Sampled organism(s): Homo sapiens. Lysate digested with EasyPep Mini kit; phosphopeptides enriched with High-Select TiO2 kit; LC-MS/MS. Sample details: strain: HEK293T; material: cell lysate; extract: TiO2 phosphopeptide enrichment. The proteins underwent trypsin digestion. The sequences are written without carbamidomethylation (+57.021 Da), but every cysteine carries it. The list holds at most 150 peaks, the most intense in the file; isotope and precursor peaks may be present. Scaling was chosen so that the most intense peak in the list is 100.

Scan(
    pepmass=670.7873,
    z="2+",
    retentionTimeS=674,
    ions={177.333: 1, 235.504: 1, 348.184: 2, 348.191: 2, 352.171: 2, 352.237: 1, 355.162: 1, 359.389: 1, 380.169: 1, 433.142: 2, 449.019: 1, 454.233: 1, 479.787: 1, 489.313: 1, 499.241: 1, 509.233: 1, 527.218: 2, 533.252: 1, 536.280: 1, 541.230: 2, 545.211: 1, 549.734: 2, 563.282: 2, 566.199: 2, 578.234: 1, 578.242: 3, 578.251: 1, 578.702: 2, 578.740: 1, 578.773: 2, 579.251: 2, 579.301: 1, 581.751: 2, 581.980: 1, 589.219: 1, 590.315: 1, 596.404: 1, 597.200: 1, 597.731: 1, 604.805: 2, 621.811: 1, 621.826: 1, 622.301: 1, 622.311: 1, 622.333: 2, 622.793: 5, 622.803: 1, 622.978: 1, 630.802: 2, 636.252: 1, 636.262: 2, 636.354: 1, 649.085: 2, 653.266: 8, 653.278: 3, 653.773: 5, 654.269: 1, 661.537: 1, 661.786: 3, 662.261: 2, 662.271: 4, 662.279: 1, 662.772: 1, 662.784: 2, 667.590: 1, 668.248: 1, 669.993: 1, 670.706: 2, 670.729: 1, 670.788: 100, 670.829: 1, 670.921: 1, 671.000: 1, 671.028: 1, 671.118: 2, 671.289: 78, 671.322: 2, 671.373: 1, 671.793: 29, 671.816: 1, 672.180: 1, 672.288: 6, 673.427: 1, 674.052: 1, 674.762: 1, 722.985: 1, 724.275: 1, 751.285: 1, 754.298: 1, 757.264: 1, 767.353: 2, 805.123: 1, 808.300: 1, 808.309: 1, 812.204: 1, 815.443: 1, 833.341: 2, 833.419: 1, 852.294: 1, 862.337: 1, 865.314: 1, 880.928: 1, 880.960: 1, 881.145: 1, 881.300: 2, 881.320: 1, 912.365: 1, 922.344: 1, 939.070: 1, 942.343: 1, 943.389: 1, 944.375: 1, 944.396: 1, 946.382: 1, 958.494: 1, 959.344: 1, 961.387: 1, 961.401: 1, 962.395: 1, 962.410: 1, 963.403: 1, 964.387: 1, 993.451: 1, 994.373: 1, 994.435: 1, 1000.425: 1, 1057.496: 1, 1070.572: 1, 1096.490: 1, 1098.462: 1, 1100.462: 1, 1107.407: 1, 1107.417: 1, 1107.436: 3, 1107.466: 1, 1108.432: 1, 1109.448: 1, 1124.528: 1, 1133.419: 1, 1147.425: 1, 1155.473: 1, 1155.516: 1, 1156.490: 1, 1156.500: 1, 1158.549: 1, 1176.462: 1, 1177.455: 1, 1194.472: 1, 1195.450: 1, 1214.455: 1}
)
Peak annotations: [(348.191, "y3 +NSK"), (590.315, "y5 +EL"), (833.341, "y6 +Y[Phospho]"), (961.401, "y7 +Q"), (1098.462, "y8 +H"), (549.734, "y8++"), (1155.473, "y9 +G"), (578.242, "y9++"), (380.169, "b4"), (1107.417, "b9"), (1194.472, "b10 +S"), (597.731, "b10++"), (943.389, "y7-H2O"), (944.375, "y7-NH3"), (541.230, "y8-NH3++"), (545.211, "b9-H2O++"), (1176.462, "b10-H2O"), (589.219, "b10-NH3++"), (352.171, "a4"), (661.786, "precursor-H2O++"), (662.271, "precursor-NH3++"), (670.788, "precursor++"), (578.740, "y9++ isotope"), (662.772, "precursor-NH3++ isotope"), (944.396, "y7-H2O isotope"), (962.410, "y7 isotope")]
Possible identities:
  GQGHQY[Phospho]ELNSK, probability 99%
Precursor mass error: +3.2 ppm; Intensity explained: 35%; Backbone bonds with an ion: 8 of 10; Organism: Homo sapiens; Precursor neutral mass: 1339.560 Da; Stretches of unproven order: G1-Q2, E7-L8